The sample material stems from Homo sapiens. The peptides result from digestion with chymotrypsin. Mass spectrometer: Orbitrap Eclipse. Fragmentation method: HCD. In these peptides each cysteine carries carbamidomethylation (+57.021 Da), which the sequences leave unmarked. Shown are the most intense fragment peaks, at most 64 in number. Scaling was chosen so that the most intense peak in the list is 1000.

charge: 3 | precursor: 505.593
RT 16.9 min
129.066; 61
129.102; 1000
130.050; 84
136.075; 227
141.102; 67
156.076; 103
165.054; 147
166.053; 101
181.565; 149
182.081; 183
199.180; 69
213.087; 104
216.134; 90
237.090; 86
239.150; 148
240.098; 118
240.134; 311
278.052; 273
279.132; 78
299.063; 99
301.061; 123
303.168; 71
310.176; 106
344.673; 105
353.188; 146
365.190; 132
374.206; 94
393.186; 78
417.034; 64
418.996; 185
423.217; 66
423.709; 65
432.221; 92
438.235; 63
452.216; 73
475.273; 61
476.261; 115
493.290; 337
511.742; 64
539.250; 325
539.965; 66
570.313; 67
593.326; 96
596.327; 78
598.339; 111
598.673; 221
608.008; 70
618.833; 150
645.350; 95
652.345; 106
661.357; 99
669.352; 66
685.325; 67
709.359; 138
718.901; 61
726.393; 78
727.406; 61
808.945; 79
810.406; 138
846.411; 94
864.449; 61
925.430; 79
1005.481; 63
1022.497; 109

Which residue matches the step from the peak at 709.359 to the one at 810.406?
Peak-to-peak difference 101.047; matches threonine (T), residue mass 101.048.

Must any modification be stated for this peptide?
Yes; oxidation on M14.

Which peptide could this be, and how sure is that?
KQVHPDTGISSKAM[+15.9949] (confidence 0.99)

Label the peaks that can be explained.
y1 (166.053); y2 (237.090); y3 (365.190); y4 (452.216); y5 (539.250); y6 (652.345); y7 (709.359); y8 (810.406); y9 (925.430); y10 (1022.497); y10++ (511.742); b4 (493.290); b6++ (353.188); b8++ (432.221); y13-NH3++ (685.325); b2-H2O (239.150); b2-NH3 (240.134); b4-H2O (475.273); b4-NH3 (476.261); b6-NH3++ (344.673); b8-NH3 (846.411); b8-H2O++ (423.217); b8-NH3++ (423.709); internal SSK (303.168); internal SSKA (374.206)

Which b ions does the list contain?
b4, b6 and b8.